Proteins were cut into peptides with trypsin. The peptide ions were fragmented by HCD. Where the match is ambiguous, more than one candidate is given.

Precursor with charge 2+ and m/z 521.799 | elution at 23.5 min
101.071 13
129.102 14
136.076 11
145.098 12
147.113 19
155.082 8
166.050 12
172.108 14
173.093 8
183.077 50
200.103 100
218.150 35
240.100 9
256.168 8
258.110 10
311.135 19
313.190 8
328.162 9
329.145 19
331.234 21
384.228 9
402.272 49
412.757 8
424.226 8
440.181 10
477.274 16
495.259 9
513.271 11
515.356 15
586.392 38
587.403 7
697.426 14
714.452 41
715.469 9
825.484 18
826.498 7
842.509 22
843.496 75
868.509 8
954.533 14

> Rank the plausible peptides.
AQQ[Deamidated]QAIALAK 99%

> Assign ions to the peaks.
- 101.071: immonium Q
- 129.102: y1-H2O
- 147.113: y1
- 172.108: a2
- 183.077: b2-NH3
- 200.103: b2
- 218.150: y2
- 256.168: AIA internal
- 258.110: QQ[Deamidated] internal
- 311.135: b3-H2O
- 313.190: QAI internal
- 329.145: b3
- 331.234: y3
- 402.272: y4
- 440.181: b4-NH3
- 515.356: y5
- 586.392: y6
- 697.426: y7-NH3
- 714.452: y7
- 843.496: y8
- 954.533: y9-NH3

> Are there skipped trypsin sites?
None.

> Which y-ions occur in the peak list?
y1, y2, y3, y4, y5, y6, y7 and y8.